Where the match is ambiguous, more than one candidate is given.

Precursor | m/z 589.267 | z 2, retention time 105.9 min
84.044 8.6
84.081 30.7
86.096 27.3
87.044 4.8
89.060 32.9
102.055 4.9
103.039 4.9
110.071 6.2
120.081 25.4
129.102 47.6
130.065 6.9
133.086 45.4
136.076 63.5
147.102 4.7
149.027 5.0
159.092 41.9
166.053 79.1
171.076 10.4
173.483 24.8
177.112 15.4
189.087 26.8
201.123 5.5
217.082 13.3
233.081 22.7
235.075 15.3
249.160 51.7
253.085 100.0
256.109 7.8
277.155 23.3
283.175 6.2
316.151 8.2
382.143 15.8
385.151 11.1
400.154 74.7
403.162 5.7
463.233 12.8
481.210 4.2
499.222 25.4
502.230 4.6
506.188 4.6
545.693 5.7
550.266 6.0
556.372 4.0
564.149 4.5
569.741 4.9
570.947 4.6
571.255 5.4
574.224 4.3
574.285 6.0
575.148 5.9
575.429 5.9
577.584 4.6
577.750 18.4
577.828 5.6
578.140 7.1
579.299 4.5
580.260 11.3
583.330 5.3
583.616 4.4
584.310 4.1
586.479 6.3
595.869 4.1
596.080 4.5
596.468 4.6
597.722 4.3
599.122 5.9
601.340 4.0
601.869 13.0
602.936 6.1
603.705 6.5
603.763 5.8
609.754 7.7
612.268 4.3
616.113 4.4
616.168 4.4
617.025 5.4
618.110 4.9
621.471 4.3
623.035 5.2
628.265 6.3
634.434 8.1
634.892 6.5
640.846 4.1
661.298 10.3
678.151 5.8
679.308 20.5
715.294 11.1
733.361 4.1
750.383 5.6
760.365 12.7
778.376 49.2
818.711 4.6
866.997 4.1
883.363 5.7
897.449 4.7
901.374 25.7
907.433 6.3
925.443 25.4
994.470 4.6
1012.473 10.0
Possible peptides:
#1 YLWSEVFSM(ox) - near certain
Modified residues: oxidation on M9
Intensity explained: 62%
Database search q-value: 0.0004
Protein match: Neurolysin, mitochondrial (NLN, Q9BYT8)
Taxon: Homo sapiens
Observed mass: 1176.519 Da
Order not fixed by the main ion series: Y1-L2
Identified fragments: 166.053 [y1] | 253.085 [y2] | 400.154 [y3] | 499.222 [y4] | 628.265 [y5] | 715.294 [y6] | 901.374 [y7] | 277.155 [b2] | 463.233 [b3] | 550.266 [b4] | 679.308 [b5] | 778.376 [b6] | 925.443 [b7] | 1012.473 [b8] | 189.087 [y2-CH4SO] | 235.075 [y2-H2O] | 382.143 [y3-H2O] | 481.210 [y4-H2O] | 883.363 [y7-H2O] | 661.298 [b5-H2O] | 760.365 [b6-H2O] | 907.433 [b7-H2O] | 994.470 [b8-H2O] | 249.160 [a2] | 750.383 [a6] | 897.449 [a7] | 580.260 [prec-H2O(2+)] | 217.082 [SE internal] | 316.151 [SEV internal] | 385.151 [WSE-H2O internal] | 403.162 [WSE internal] | 502.230 [WSEV internal] | 84.044 [imm. E-H2O] | 86.096 [imm. L/I] | 102.055 [imm. E] | 120.081 [imm. F] | 136.076 [imm. Y] | 159.092 [imm. W]

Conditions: Source organism: Homo sapiens. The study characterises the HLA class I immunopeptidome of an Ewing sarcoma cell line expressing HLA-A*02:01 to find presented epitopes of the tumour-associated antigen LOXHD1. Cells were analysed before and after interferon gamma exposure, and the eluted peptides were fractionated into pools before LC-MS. Sample conditions: run type: fraction series; strain: SK-N-MC expressing HLA-A*02:01; material: cells; health: Ewing sarcoma; treatment: interferon gamma; dose: 100 IU/mL; time: 24 h; extract: HLA class I peptides (bb7.2 immunoprecipitation); fraction: 10. These peptides were analyzed without prior protease digestion. Acquired on Orbitrap Fusion with HCD.